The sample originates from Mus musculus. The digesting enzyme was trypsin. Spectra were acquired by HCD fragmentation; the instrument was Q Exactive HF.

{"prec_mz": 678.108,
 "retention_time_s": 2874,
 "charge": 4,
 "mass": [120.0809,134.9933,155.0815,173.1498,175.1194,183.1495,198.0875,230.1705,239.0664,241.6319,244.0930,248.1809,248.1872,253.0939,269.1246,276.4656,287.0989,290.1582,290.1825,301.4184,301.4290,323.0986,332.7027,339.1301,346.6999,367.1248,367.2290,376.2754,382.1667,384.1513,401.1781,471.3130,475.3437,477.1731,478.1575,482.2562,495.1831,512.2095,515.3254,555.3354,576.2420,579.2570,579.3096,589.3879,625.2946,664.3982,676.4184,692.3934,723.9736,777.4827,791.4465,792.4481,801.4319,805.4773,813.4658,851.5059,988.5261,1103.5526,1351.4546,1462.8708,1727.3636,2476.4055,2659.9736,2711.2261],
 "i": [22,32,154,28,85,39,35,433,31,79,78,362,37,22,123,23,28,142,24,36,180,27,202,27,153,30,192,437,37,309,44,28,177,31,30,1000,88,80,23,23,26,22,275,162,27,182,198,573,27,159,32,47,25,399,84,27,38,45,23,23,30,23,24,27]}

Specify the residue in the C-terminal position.
The residue is lysine (K).

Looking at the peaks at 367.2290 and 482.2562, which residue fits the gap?
A gap of 115.0272 fits aspartate (D), residue mass 115.0269.

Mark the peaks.
y1 +K(+229.16): 376.2754
y2 +V: 475.3437
y3 +N: 589.3879
y4 +S: 676.4184
y5 +D: 791.4465
b1 +(+229.16)-H: 367.2290
b2 +D: 482.2562
b2 2+: 241.6319
b3 +P: 579.3096
b3 2+: 290.1582
b4 +L: 692.3934
b4 2+: 346.6999
b5 +L: 805.4773
y7-CH4SO: 988.5261
y8-CH4SO: 1103.5526
a4: 664.3982
a5: 777.4827
int(PG): 155.0815
int(DQ): 244.0930
int(PGN): 269.1246
int(GND): 287.0989
int(PGND): 384.1513
int(PGNDQ): 512.2095
int(PGNDQI): 625.2946
cleaved tag: 230.1705

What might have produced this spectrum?
(+229.16)-HDPLLIPGNDQIDNM(+15.99)DSNVK(+229.16) (98%)